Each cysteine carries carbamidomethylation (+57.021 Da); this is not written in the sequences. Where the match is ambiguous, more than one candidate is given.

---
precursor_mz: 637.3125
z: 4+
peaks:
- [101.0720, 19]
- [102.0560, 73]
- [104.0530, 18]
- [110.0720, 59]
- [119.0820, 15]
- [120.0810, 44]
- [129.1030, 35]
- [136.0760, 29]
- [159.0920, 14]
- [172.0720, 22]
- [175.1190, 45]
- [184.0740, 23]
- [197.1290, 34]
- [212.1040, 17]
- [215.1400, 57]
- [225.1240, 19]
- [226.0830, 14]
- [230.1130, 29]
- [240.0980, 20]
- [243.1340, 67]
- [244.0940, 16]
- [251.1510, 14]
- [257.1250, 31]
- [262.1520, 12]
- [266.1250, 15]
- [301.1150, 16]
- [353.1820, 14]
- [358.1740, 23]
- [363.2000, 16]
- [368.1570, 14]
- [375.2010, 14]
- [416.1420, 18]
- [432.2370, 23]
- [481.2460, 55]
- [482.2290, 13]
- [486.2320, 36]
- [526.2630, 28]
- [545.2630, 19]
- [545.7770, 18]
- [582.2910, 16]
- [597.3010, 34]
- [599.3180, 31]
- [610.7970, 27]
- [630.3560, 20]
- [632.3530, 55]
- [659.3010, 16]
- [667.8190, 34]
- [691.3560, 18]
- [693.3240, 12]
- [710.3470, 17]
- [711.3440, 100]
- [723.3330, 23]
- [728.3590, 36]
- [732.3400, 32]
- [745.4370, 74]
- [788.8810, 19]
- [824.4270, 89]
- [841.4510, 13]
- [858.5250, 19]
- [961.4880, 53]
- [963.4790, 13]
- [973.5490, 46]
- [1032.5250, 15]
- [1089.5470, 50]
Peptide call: TQQQLELEIENMGAHLNAYTSR - secure
Modified residues: none; Chemical formula: C107H172N32O38S; Precursor error: -0.9 ppm; Backbone bonds with an ion: 20 of 21; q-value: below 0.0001; Protein: Mitochondrial-processing peptidase subunit beta (pep, P11913); Position in protein: 98-119; Observed mass: 2545.221 Da
Annotation:
mz,ion
101.0720,imm Q
102.0560,imm E
104.0530,imm M
110.0720,imm H
136.0760,imm Y
175.1190,y1
212.1040,b2-H2O
215.1400,internal LE-CO
225.1240,internal LE-H2O
226.0830,internal EN-H2O
230.1130,b2
243.1340,internal LE
244.0940,internal EN
251.1510,internal HL
257.1250,internal QQ
262.1520,y2
266.1250,internal GAH
358.1740,b3
363.2000,y3
481.2460,y8^2
486.2320,b4
526.2630,y4
582.2910,b5-NH3
597.3010,y5
599.3180,b5
610.7970,y11^2
659.3010,y12-NH3^2
667.8190,y12^2
710.3470,b6-H2O
711.3440,y6
723.3330,y13-H2O^2
728.3590,b6
732.3400,y13^2
788.8810,y14^2
824.4270,y7
841.4510,b7
961.4880,y8
1032.5250,y9
1089.5470,y10

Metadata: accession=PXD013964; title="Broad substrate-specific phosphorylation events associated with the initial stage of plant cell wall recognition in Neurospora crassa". The sample was sourced from Neurospora crassa. Sample details: strain: FGSC 2489; genotype: wild type; medium: Vogel's salts, pre-grown on 2% sucrose; treatment: D-galacturonic acid + L-rhamnose; dose: 1 mM each; time: 2 minute. Digestion: trypsin. Instrument of acquisition: Q Exactive.